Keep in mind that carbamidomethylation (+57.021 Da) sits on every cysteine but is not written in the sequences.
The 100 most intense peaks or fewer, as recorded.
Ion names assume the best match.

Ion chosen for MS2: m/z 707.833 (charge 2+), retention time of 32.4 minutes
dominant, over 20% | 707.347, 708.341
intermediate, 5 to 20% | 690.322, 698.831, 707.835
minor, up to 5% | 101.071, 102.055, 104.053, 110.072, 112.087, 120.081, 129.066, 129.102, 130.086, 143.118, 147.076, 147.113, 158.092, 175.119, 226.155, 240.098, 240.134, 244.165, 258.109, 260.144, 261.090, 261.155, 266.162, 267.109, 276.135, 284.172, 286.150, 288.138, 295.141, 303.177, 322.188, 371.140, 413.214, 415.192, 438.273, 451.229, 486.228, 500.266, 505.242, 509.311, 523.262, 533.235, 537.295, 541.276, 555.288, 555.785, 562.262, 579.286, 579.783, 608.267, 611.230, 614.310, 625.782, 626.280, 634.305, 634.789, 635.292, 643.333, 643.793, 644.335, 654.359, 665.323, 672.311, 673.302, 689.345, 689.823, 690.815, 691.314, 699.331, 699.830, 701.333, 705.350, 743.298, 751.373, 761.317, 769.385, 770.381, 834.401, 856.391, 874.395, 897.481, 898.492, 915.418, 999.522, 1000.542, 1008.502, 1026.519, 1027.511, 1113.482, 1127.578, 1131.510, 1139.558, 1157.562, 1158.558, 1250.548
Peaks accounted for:
y1 +K: 147.113
y2 +H: 284.172
y3 +E: 413.214
y4 +Q: 541.276
y5 +I: 654.359
y6 +D: 769.385
y7 +K: 897.481
y8 +E: 1026.519
y9 +M: 1157.562
y9^2: 579.286
b2 +EQ: 258.109
b6: 761.317
b7 +I: 874.395
b9 +QE: 1131.510
b10^2 +H: 634.789
y1-H2O: 129.102
y1-NH3: 130.086
y2-H2O: 266.162
y4-H2O: 523.262
y6-H2O: 751.373
y8-H2O: 1008.502
y9-H2O: 1139.558
y10-H2O^2: 634.305
b2-H2O: 240.098
b3-H2O: 371.140
b6-H2O: 743.298
b7-H2O: 856.391
b9-H2O: 1113.482
b10-H2O: 1250.548
b10-H2O^2: 625.782
a1: 102.055
parent-H2O^2: 698.831
parent^2: 707.835
internal ME: 261.090
internal EH: 267.109
Imm-Q: 101.071
Imm-M: 104.053
Imm-H: 110.072
y9^2 isotope: 579.783
b10-H2O^2 isotope: 626.280
b10^2 isotope: 635.292
parent-H2O^2 isotope: 699.331
parent-H2O^2 2nd isotope: 699.830
y7 isotope: 898.492
y9 isotope: 1158.558
Proposed peptides:
1. EQMEKDIQEHK 0.99
Monoisotopic mass: 1413.6558 Da
Intensity explained: 23%
Cleavages seen: 9 of 10
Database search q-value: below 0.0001
Precursor neutral mass: 1413.651 Da
Order not shown by the fragments: E1-Q2

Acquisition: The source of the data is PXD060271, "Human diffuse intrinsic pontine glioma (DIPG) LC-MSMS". Organism: Homo sapiens. Whole cell lysates pulled down with anti-Flag affinity gel; eluates run on SDS-PAGE, Coomassie-stained, all bands excised and in-gel digested; LC-MS/MS on Q Exactive HF; proteins searched against human UniProt at 1% FDR. Experimental condition: material: cells; extract: anti-Flag immunoprecipitation. enzyme=trypsin. Instrument = Q Exactive HF; fragmentation = HCD.